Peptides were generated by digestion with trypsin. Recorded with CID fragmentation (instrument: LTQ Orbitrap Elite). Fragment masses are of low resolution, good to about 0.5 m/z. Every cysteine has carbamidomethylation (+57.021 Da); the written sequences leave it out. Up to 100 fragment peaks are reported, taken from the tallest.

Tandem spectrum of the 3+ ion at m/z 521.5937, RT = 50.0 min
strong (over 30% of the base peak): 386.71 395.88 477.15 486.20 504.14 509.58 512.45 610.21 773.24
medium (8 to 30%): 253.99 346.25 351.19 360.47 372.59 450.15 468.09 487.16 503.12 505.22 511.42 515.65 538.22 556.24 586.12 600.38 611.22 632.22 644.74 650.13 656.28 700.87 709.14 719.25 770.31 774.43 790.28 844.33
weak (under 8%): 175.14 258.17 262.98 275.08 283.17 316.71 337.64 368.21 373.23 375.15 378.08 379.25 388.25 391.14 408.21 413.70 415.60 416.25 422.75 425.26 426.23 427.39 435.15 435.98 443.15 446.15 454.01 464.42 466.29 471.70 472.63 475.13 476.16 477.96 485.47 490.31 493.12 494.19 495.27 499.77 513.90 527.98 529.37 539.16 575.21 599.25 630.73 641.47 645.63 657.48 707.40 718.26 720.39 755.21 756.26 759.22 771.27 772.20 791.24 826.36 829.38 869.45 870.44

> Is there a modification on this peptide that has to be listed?
No reportable modification.

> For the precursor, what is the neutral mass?
1561.759 Da, calculated as (m/z − 1.00728) × 3.

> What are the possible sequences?
RYPSAGSAYTYAQK
P(correct): 0.99

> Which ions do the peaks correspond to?
386.71: b8-H2O^2, 773.24: y6, 486.20: b4-H2O, 504.14: b4, 610.21: y5, 395.88: b8^2, 477.15: b9^2, 709.14: b13^2, 790.28: b8, 515.65: precursor-H2O^3, 774.43: y6 isotope, 468.09: b9-H2O^2, 719.25: b7, 360.47: b7^2, 346.25: y3, 632.22: b6, 600.38: b11-H2O^2, 611.22: y5 isotope, 644.74: b12^2, 505.22: b4 isotope, 844.33: y7, 351.19: b7-H2O^2, 575.21: b5, 791.24: b8 isotope, 275.08: y2, 720.39: b7 isotope

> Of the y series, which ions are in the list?
y2, y3, y5, y6 and y7.

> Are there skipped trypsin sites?
1 found, after R1.